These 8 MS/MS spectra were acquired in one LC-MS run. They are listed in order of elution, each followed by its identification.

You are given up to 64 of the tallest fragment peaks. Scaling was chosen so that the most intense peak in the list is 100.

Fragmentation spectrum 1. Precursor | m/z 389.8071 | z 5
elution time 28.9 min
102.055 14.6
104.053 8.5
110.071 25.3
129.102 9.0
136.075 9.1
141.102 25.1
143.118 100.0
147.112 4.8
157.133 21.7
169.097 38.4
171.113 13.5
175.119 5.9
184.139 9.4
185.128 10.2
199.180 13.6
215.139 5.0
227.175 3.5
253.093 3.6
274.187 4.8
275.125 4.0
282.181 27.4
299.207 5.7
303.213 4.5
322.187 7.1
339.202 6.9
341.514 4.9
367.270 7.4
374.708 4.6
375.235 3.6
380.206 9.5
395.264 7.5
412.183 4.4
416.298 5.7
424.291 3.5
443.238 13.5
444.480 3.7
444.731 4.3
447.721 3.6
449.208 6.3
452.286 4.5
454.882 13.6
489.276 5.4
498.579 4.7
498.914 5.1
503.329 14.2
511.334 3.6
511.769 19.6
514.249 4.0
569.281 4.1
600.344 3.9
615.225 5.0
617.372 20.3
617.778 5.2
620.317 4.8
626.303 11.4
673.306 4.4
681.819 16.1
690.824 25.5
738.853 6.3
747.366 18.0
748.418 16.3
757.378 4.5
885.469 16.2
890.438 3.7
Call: GIPALIENDHHMNSIRK (confidence 0.99)
Bond coverage: 14 of 16
Protein's organism: Homo sapiens
Ion assignments: {"y(1)": 147.112, "y(2)": 303.213, "y(3)": 416.298, "y(4)": 503.329, "y(5)": 617.372, "y(6)": 748.418, "y(6)++": 374.708, "y(7)": 885.469, "y(7)++": 443.238, "y(8)++": 511.769, "y(8)+++": 341.514, "y(9)++": 569.281, "y(10)++": 626.303, "y(11)++": 690.824, "y(12)++": 747.366, "y(12)+++": 498.579, "b(2)": 171.113, "b(4)": 339.202, "b(5)": 452.286, "y(1)-H2O": 129.102, "y(5)-NH3": 600.344, "y(11)-H2O++": 681.819, "y(12)-NH3++": 738.853, "a(2)": 143.118, "a(5)": 424.291, "int. PA-CO": 141.102, "int. AL-CO": 157.133, "int. PA": 169.097, "int. AL": 185.128, "int. LI-CO": 199.180, "int. LI": 227.175, "int. DH": 253.093, "int. HH": 275.125, "int. IPA": 282.181, "int. IPAL": 395.264, "immonium E": 102.055, "immonium M": 104.053, "immonium H": 110.071, "y(12)+++ isotope": 498.914}

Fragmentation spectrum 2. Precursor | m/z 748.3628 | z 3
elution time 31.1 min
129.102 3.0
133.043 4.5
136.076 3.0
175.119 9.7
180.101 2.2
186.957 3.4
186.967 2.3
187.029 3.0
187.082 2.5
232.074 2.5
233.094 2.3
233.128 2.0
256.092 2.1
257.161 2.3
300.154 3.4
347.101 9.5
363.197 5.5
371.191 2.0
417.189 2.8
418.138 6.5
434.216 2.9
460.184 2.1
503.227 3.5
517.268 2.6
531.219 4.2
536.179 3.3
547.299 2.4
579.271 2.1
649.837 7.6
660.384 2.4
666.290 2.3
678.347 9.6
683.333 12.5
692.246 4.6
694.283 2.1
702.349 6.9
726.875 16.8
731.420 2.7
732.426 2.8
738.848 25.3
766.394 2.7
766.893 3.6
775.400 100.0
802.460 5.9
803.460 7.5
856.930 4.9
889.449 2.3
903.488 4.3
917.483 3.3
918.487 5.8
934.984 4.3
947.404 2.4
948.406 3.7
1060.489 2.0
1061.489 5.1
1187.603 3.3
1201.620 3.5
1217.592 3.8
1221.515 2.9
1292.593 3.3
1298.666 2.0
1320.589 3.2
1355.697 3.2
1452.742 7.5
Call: AC[+57.0215]DALYPPGPPSNPKVTDTSR (confidence 0.99)
Bond coverage: 13 of 20
Protein's organism: Homo sapiens
Ion assignments: {"y(1)": 175.119, "y(3)": 363.197, "y(5)": 579.271, "y(8)": 903.488, "y(11)": 1201.620, "y(12)": 1298.666, "y(12)++": 649.837, "y(13)": 1355.697, "y(14)": 1452.742, "y(14)++": 726.875, "y(15)++": 775.400, "y(16)++": 856.930, "b(2)": 232.074, "b(3)": 347.101, "b(4)": 418.138, "b(5)": 531.219, "b(6)": 694.283, "y(15)-H2O++": 766.394, "y(15)-NH3++": 766.893, "a(5)": 503.227, "a(6)": 666.290, "int. DAL": 300.154, "int. C[+57.0215]DAL": 460.184, "immonium C(cam)": 133.043, "immonium Y": 136.076}
Probably mixed in: EMC[+57.0215]RDAALLC[+57.0215]VR/2 at m/z 747.35, with y(3) 434.216, y(4) 547.299, y(5) 660.384, b(5) 692.246, y(6) 731.420, y(7) 802.460, y(8) 917.483, b(8) 947.404, b(9) 1060.489

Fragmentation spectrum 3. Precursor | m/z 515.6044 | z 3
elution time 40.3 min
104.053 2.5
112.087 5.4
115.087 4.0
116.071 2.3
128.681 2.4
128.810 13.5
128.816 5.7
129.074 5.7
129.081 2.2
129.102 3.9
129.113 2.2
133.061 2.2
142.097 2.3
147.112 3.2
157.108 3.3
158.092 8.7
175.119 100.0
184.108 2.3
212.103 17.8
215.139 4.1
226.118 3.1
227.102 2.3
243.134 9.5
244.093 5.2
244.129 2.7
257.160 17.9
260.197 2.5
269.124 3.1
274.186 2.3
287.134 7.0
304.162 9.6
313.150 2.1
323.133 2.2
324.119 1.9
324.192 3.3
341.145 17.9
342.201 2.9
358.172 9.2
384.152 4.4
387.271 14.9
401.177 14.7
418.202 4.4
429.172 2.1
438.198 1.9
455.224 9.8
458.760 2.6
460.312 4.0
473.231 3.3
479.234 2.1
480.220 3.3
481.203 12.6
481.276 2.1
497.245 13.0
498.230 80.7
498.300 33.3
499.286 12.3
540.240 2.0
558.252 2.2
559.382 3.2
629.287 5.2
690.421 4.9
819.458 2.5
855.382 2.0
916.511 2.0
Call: DQDKAAPEMVSLLK (confidence 0.90)
Bond coverage: 9 of 13
Protein's organism: Homo sapiens
Ion assignments: {"y(1)": 147.112, "y(2)": 260.197, "y(4)": 460.312, "y(5)": 559.382, "y(6)": 690.421, "y(7)": 819.458, "y(8)": 916.511, "y(8)++": 458.760, "b(2)": 244.093, "b(5)": 558.252, "b(6)": 629.287, "b(8)": 855.382, "y(1)-H2O": 129.102, "b(5)-H2O": 540.240, "immonium M": 104.053}

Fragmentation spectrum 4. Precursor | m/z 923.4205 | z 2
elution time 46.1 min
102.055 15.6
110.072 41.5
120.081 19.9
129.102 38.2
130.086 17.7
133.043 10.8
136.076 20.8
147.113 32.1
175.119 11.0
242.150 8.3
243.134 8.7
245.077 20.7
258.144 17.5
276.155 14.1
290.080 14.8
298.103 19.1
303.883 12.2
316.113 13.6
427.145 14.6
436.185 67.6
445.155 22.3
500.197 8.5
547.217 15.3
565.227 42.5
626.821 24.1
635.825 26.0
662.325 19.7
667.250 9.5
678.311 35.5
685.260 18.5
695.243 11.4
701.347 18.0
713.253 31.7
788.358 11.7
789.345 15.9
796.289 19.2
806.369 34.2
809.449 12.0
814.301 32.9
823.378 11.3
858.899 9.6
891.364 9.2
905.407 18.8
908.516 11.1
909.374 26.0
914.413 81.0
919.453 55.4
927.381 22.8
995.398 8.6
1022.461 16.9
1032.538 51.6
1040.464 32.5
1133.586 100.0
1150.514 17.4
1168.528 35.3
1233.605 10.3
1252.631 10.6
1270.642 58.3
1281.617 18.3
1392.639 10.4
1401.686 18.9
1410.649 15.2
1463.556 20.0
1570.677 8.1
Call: EADEMHTLLQLEC[+57.0215]EK (confidence 0.99)
Bond coverage: 14 of 14
Protein's organism: Homo sapiens
Ion assignments: {"y(1)": 147.113, "y(2)": 276.155, "y(3)": 436.185, "y(4)": 565.227, "y(5)": 678.311, "y(6)": 806.369, "y(7)": 919.453, "y(8)": 1032.538, "y(9)": 1133.586, "y(10)": 1270.642, "y(10)++": 635.825, "y(11)": 1401.686, "y(11)++": 701.347, "y(13)++": 823.378, "y(14)++": 858.899, "b(3)": 316.113, "b(4)": 445.155, "b(6)": 713.253, "b(7)": 814.301, "b(8)": 927.381, "b(9)": 1040.464, "b(10)": 1168.528, "b(11)": 1281.617, "b(12)": 1410.649, "b(13)": 1570.677, "y(1)-H2O": 129.102, "y(1)-NH3": 130.086, "y(2)-H2O": 258.144, "y(4)-H2O": 547.217, "y(6)-H2O": 788.358, "y(6)-NH3": 789.345, "y(10)-H2O": 1252.631, "y(10)-H2O++": 626.821, "b(3)-H2O": 298.103, "b(4)-H2O": 427.145, "b(6)-H2O": 695.243, "b(7)-H2O": 796.289, "b(8)-H2O": 909.374, "b(9)-H2O": 1022.461, "b(10)-H2O": 1150.514, "b(12)-H2O": 1392.639, "a(1)": 102.055, "a(6)": 685.260, "precursor-H2O++": 914.413, "int. LQ": 242.150, "int. LE": 243.134, "int. DE": 245.077, "int. EC[+57.0215]": 290.080, "immonium H": 110.072, "immonium C(cam)": 133.043}

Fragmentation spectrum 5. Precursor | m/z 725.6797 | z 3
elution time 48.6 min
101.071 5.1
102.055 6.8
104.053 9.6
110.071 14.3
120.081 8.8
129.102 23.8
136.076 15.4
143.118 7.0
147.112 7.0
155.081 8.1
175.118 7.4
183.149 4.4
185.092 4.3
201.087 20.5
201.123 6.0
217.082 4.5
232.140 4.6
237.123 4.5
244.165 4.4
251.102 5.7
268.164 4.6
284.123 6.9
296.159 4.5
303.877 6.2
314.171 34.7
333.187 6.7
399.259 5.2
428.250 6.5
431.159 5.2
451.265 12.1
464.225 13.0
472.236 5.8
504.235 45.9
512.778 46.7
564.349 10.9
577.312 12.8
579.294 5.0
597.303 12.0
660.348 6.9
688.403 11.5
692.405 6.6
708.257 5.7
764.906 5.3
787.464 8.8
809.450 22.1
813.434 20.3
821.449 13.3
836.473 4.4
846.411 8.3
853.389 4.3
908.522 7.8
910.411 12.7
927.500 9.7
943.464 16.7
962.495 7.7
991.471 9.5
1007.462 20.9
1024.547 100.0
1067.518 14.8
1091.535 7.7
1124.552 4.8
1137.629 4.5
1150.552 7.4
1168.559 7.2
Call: ISIHIQEMDTPGEM[+15.9949]LMTGR (confidence 0.99)
Bond coverage: 14 of 18
Protein's organism: Homo sapiens
Ion assignments: {"y(1)": 175.118, "y(2)": 232.140, "y(3)": 333.187, "y(4)": 464.225, "y(5)": 577.312, "y(7)": 853.389, "y(8)": 910.411, "y(9)": 1007.462, "y(9)++": 504.235, "b(2)": 201.123, "b(4)": 451.265, "b(5)": 564.349, "b(6)": 692.405, "b(7)": 821.449, "b(9)": 1067.518, "b(10)": 1168.559, "y(6)-CH4SO": 660.348, "y(8)-CH4SO": 846.411, "y(9)-CH4SO": 943.464, "y(9)-CH4SO++": 472.236, "b(10)-H2O": 1150.552, "int. PGE": 284.123, "int. PGEM[+15.9949]": 431.159, "immonium Q": 101.071, "immonium E": 102.055, "immonium M": 104.053, "immonium H": 110.071}
Probably mixed in: EALIPPAMTVPSPK/2 at m/z 725.90, with y(1) 147.112, b(2) 201.087, y(2) 244.165, b(3) 314.171, y(4) 428.250, y(9) 927.500, y(10) 1024.547, y(11) 1137.629

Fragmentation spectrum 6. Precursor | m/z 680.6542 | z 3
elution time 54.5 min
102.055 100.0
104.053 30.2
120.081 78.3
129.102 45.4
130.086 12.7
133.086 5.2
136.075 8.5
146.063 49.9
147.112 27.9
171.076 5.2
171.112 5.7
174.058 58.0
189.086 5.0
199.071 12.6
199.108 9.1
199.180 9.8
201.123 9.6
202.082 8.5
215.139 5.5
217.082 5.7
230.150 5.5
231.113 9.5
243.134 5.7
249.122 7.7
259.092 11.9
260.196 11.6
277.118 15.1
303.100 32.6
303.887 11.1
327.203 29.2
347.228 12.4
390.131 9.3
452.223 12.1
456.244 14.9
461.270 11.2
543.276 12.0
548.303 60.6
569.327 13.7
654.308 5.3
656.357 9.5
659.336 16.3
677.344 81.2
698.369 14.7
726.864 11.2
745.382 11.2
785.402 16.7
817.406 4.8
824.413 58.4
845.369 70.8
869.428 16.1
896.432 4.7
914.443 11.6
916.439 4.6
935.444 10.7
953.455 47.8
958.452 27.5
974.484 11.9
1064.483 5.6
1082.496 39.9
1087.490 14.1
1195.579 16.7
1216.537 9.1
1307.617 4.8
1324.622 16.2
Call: [+42.0106]-MESPTKEIEEFESNSLK (confidence 0.99)
Bond coverage: 15 of 16
Protein's organism: Homo sapiens
Ion assignments: {"y(1)": 147.112, "y(2)": 260.196, "y(3)": 347.228, "y(4)": 461.270, "y(5)": 548.303, "y(6)": 677.344, "y(7)": 824.413, "y(8)": 953.455, "y(9)": 1082.496, "y(10)": 1195.579, "y(11)": 1324.622, "y(12)++": 726.864, "y(15)++": 869.428, "b(1)": 174.058, "b(2)": 303.100, "b(3)": 390.131, "b(7)": 845.369, "b(8)": 958.452, "b(9)": 1087.490, "b(10)": 1216.537, "y(1)-H2O": 129.102, "y(1)-NH3": 130.086, "y(6)-H2O": 659.336, "y(8)-H2O": 935.444, "y(9)-H2O": 1064.483, "y(11)-NH3++": 654.308, "y(14)-NH3++": 817.406, "a(1)": 146.063, "int. PT-CO": 171.112, "int. ES-CO": 189.086, "int. ES-H2O": 199.071, "int. PT": 199.108, "int. SL": 201.123, "int. SN": 202.082, "int. EI-CO": 215.139, "int. ES": 217.082, "int. TK": 230.150, "int. EI": 243.134, "int. EF-CO": 249.122, "int. EE": 259.092, "int. EF": 277.118, "int. PTK": 327.203, "int. PTKE": 456.244, "int. PTKEI": 569.327, "int. PTKEIE": 698.369, "immonium E": 102.055, "immonium M": 104.053, "immonium F": 120.081}

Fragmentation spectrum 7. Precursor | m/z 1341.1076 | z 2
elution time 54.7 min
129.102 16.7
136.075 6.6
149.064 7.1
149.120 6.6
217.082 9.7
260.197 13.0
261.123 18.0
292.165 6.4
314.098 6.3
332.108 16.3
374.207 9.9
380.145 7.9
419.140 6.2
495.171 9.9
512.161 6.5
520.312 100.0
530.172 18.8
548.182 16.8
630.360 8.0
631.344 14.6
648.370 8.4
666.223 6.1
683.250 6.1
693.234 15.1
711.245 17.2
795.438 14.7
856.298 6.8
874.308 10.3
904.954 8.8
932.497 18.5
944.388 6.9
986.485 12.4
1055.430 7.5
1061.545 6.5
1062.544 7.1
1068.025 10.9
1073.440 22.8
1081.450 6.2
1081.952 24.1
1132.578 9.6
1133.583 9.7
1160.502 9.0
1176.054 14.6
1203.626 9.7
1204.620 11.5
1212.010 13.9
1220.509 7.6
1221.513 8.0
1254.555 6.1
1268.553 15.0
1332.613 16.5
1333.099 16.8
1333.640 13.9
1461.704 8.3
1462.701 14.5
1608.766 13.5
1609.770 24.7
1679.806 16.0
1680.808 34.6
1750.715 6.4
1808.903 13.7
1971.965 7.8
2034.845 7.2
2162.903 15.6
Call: SEDSEYYKAFEEAAEHFQPYIK (confidence 0.99)
Bond coverage: 16 of 21
Protein's organism: Homo sapiens
Ion assignments: {"y(2)": 260.197, "y(4)": 520.312, "y(5)": 648.370, "y(6)": 795.438, "y(7)": 932.497, "y(8)": 1061.545, "y(9)": 1132.578, "y(12)": 1461.704, "y(13)": 1608.766, "y(14)": 1679.806, "b(2)": 217.082, "b(3)": 332.108, "b(4)": 419.140, "b(5)": 548.182, "b(6)": 711.245, "b(7)": 874.308, "b(9)": 1073.440, "b(10)": 1220.509, "b(18)++": 1081.450, "y(1)-H2O": 129.102, "y(5)-NH3": 631.344, "b(3)-H2O": 314.098, "b(5)-H2O": 530.172, "b(6)-H2O": 693.234, "b(7)-H2O": 856.298, "b(9)-H2O": 1055.430, "a(6)": 683.250, "int. PY": 261.123, "int. YK": 292.165, "int. PYI": 374.207, "int. SEY": 380.145, "int. DSEY": 495.171, "immonium Y": 136.075, "y(8) isotope": 1062.544, "y(9) isotope": 1133.583, "b(10) isotope": 1221.513, "y(12) isotope": 1462.701, "y(13) isotope": 1609.770}

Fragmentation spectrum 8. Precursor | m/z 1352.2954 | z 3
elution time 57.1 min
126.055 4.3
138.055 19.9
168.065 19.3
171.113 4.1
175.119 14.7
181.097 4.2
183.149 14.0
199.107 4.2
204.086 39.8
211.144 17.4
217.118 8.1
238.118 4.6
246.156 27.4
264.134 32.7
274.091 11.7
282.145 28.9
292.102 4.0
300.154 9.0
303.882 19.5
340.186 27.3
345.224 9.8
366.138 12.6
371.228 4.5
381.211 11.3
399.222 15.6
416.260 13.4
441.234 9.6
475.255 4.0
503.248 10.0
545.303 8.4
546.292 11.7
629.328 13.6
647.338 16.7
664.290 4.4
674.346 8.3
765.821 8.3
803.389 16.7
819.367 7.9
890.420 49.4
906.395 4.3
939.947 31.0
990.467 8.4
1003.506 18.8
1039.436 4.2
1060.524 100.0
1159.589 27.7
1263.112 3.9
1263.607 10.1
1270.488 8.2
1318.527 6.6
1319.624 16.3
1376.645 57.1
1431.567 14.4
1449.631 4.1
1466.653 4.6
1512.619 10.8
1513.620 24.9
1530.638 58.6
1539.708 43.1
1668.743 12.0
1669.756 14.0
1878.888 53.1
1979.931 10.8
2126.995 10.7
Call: LFGGSSDLM[+15.9949]DYDNVPTTVFTPLEYGC[+57.0215]VGLSEEEAVAR (confidence 0.99)
Bond coverage: 22 of 36
Protein's organism: Homo sapiens
Ion assignments: {"y(1)": 175.119, "y(2)": 246.156, "y(3)": 345.224, "y(4)": 416.260, "y(5)": 545.303, "y(6)": 674.346, "y(7)": 803.389, "y(8)": 890.420, "y(9)": 1003.506, "y(10)": 1060.524, "y(11)": 1159.589, "y(12)": 1319.624, "y(13)": 1376.645, "y(14)": 1539.708, "y(15)": 1668.743, "y(17)": 1878.888, "y(17)++": 939.947, "y(18)": 1979.931, "y(18)++": 990.467, "y(19)": 2126.995, "y(23)++": 1263.112, "b(7)": 664.290, "b(10)": 1039.436, "b(13)": 1431.567, "b(14)": 1530.638, "b(9)-H2O": 906.395, "b(14)-H2O": 1512.619, "b(14)-NH3": 1513.620, "int. GL": 171.113, "int. PT-H2O": 181.097, "int. PL-CO": 183.149, "int. PT": 199.107, "int. PL": 211.144, "int. PTT-H2O": 282.145, "int. PTT": 300.154, "int. PLE": 340.186, "int. VPTT": 399.222, "int. TPLE": 441.234, "int. PLEY": 503.248, "int. PTTVF": 546.292, "int. PTTVFT": 647.338, "y(23)++ isotope": 1263.607, "y(15) isotope": 1669.756}

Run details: The sample was sourced from Homo sapiens. The sample: material: right atrium biopsy; clinical group: mitral valve regurgitation; fraction: 9. Enzyme: trypsin. Mass spectrometer: Q Exactive. Fragmentation method: HCD.